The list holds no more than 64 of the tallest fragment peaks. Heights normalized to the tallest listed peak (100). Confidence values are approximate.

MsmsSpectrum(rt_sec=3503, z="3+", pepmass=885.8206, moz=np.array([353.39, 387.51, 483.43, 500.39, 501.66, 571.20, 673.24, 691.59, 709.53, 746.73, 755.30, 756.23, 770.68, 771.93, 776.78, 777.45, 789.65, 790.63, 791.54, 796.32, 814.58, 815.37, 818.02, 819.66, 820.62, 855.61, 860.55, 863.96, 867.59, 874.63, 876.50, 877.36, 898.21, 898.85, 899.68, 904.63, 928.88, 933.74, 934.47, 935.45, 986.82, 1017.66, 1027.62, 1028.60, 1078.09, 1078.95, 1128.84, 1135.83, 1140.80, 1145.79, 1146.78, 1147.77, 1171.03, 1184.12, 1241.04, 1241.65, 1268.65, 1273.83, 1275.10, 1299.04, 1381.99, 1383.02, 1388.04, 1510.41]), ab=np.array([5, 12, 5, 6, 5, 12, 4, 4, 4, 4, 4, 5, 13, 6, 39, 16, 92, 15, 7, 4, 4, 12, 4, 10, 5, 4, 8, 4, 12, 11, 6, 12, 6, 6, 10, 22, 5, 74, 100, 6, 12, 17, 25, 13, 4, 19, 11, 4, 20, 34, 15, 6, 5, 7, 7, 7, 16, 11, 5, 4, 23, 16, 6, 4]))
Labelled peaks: y3 (387.51), y6 (789.65), y7 (904.63), y8 (1017.66), y9 (1145.79), y10 (1273.83), y13++ (814.58), y15++ (928.88), y19+++ (776.78), b8 (898.85), b9 (1027.62), b10 (1140.80), b10++ (571.20), b11 (1268.65), b12 (1381.99), b12++ (691.59), b14++ (819.66), b15++ (876.50), b16++ (933.74), b21++ (1241.04), y4-NH3 (483.43), y9-NH3 (1128.84), b13-H2O++ (746.73), y6 isotope (790.63), b9 isotope (1028.60), y9 isotope (1146.78), b12 isotope (1383.02)
Proposed peptide: LVDSRDIVELQLKQLDC[Carbamidomethyl]ELVIR at M+1 (favoured, 75%); LVDSRDIVELQLKQ[Deamidated]LDC[Carbamidomethyl]ELVIR (outside chance, 10%)

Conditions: Source organism: Arabidopsis thaliana. Recorded for this sample: material: leaf; time: 6 weeks after germination; medium: soil, short-day; extract: Strep-Tactin XT affinity pull-down eluate. The peptides result from digestion with trypsin. Data were collected with CID fragmentation on Q Exactive HF. Expect fragment mass errors of up to 0.5 m/z.